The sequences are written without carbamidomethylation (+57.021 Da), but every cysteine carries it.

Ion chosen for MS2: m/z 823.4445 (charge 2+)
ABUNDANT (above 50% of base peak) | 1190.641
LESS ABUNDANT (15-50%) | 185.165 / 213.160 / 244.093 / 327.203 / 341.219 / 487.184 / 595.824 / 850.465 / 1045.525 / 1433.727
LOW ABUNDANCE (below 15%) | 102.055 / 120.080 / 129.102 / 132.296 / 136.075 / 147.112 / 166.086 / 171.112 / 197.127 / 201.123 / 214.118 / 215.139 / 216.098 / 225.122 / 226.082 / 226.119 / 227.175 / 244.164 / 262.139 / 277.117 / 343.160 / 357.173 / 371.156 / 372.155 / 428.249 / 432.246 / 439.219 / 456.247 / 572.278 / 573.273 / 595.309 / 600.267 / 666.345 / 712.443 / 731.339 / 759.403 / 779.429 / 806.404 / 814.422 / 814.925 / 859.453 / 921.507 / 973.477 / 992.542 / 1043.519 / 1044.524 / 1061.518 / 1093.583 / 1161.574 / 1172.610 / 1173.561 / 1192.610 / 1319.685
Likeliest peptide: IVNEPTAAALAYGLDK
Probability correct: 50%
Alternative assignments: IVNEPTAAALAYGIDK - 50%
Leucine and isoleucine cannot be told apart here.
What each peak is for the first candidate:
147.112  y1
262.139  y2
432.246  y4
595.309  y5
666.345  y6
779.429  y7
850.465  y8
921.507  y9
992.542  y10
1093.583  y11
1190.641  y12
595.824  y12(2+)
1319.685  y13
1433.727  y14
213.160  b2
327.203  b3
456.247  b4
129.102  y1-18
439.219  b4-17
185.165  a2
428.249  a4
814.925  precursor-17(2+)
171.112  internal-GL
214.118  internal-VN
216.098  internal-NE-28
226.082  internal-NE-18
244.093  internal-NE
343.160  internal-VNE
102.055  immonium E
136.075  immonium Y

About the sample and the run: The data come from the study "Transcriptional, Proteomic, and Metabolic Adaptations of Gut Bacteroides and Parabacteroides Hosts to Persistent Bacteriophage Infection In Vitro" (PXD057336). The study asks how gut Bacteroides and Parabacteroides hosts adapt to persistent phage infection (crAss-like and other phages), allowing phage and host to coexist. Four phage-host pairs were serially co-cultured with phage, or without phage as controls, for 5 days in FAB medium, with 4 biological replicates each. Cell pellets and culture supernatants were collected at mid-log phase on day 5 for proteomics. The enzyme used for digestion was trypsin. MS2 spectra: HCD, acquired on Orbitrap Exploris 480.